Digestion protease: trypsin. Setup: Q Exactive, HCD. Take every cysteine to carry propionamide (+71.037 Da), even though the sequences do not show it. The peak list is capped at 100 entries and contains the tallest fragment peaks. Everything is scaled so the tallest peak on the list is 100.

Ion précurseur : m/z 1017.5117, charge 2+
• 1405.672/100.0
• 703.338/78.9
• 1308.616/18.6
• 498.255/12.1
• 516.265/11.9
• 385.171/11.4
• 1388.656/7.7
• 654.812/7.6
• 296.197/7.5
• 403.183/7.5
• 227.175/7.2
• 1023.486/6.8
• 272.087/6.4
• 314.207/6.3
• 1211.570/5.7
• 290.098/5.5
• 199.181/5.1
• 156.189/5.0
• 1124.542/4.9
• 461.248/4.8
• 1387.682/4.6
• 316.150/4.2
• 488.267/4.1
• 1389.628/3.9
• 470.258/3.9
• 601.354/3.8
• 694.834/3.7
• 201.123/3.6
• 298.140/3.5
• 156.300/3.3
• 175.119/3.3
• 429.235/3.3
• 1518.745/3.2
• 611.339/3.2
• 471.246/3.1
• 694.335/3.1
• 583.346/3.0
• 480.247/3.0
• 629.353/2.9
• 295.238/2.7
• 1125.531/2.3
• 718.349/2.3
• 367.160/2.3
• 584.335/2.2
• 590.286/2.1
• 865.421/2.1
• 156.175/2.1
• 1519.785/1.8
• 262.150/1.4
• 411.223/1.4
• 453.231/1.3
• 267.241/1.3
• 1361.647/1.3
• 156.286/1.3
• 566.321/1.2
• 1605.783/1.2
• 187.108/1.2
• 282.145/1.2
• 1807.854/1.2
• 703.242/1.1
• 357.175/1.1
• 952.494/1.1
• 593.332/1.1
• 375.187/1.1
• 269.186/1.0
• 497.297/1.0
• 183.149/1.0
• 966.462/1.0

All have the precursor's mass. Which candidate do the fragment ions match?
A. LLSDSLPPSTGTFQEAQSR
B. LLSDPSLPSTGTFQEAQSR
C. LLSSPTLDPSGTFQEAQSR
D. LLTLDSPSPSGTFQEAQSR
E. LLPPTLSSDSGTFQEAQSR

(A)
Totals of matched b and y ions: 22 for A, 17 for B, 11 for C, 10 for D and 10 for E.

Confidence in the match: 0.99
Peak identities: 175.119: y1 +R; 262.150: y2 +S; 461.248: y4 +AQ; 590.286: y5 +E; 718.349: y6 +Q; 865.421: y7 +F; 966.462: y8 +T; 1023.486: y9 +G; 1124.542: y10 +T; 1211.570: y11 +S; 1308.616: y12 +P; 654.812: y12(2+); 1405.672: y13 +P; 703.338: y13(2+); 1518.745: y14 +L; 1605.783: y15 +S; 1807.854: y17 +SD; 227.175: b2 +LL; 314.207: b3 +S; 429.235: b4 +D; 516.265: b5 +S; 629.353: b6 +L; 1388.656: y13-NH3; 694.335: y13-H2O(2+); 694.834: y13-NH3(2+); 296.197: b3-H2O; 411.223: b4-H2O; 498.255: b5-H2O; 611.339: b6-H2O; 199.181: a2; 601.354: a6; 201.123: int LS; 272.087: int SDS-H2O; 282.145: int PPS; 290.098: int SDS; 298.140: int LSD-H2O; 316.150: int LSD; 403.183: int LSDS